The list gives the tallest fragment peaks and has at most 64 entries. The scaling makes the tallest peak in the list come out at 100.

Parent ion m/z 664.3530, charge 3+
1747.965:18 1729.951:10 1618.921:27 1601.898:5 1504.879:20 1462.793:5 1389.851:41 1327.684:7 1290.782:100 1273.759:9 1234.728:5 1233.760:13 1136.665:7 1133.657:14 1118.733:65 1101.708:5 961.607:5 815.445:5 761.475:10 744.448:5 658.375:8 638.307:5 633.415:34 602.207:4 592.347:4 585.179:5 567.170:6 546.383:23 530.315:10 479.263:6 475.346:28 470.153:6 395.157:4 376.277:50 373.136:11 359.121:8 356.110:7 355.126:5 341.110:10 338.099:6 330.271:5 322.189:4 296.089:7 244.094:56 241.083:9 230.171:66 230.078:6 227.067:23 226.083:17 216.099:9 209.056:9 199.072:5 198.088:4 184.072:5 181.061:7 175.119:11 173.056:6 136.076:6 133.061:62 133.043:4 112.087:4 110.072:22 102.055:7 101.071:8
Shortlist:
* DQENDVGDK[TMT6plex]QSAVK[TMT6plex] | 0.99
PTMs: a TMT 6/10/11-plex tag on K9 and a TMT 6/10/11-plex tag on K14
Chemical formula: C77[13C]8H141N21[15N]2O31
Calculated mass: 1990.0373 Da
Explained intensity: 75%
Protein's organism: Homo sapiens
Residues the ladder does not order: D1-Q2
Fragment ions:
1747.965:18[y12] 1729.951:10[y12-H2O] 1618.921:27[y11] 1601.898:5[y11-NH3] 1504.879:20[y10] 1462.793:5[?] 1389.851:41[y9] 1327.684:7[?] 1290.782:100[y8] 1273.759:9[y8-NH3] 1234.728:5[?] 1233.760:13[y7] 1136.665:7[?] 1133.657:14[?] 1118.733:65[y6] 1101.708:5[y6-NH3] 961.607:5[?] 815.445:5[?] 761.475:10[y5] 744.448:5[y5-NH3] 658.375:8[int. GDK[TMT6plex]Q] 638.307:5[?] 633.415:34[y4] 602.207:4[b5] 592.347:4[?] 585.179:5[b5-NH3] 567.170:6[?] 546.383:23[y3] 530.315:10[int. GDK[TMT6plex]] 479.263:6[?] 475.346:28[y2] 470.153:6[b4-NH3] 395.157:4[?] 376.277:50[y1] 373.136:11[b3] 359.121:8[int. END] 356.110:7[b3-NH3] 355.126:5[b3-H2O] 341.110:10[int. END-H2O] 338.099:6[?] 330.271:5[?] 322.189:4[?] 296.089:7[?] 244.094:56[b2] 241.083:9[?] 230.171:66[whole tag] 230.078:6[int. ND] 227.067:23[b2-NH3] 226.083:17[b2-H2O] 216.099:9[a2] 209.056:9[?] 199.072:5[?] 198.088:4[?] 184.072:5[?] 181.061:7[?] 175.119:11[?] 173.056:6[int. GD] 136.076:6[?] 133.061:62[?] 133.043:4[?] 112.087:4[?] 110.072:22[?] 102.055:7[immonium E] 101.071:8[immonium Q]

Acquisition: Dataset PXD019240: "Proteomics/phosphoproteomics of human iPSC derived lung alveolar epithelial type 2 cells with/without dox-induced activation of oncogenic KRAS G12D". Derived from Homo sapiens. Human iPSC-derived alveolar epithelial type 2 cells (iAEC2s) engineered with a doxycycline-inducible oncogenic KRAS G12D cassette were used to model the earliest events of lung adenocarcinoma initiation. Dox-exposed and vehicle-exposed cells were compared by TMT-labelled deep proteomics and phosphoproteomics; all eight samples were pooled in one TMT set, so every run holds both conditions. Conditions of this sample: strain: iPSC line with NKX2-1 GFP and SFTPC tdTomato reporters; material: iPSC-derived alveolar epithelial type 2 cells; genotype: doxycycline-inducible KRAS G12D in AAVS1; extract: whole proteome; tmt mix: doxycycline vs vehicle. The proteins were cleaved with trypsin. Data were collected on Q Exactive HF-X. Fragments with a clear isotope pattern were recalculated as singly charged ions.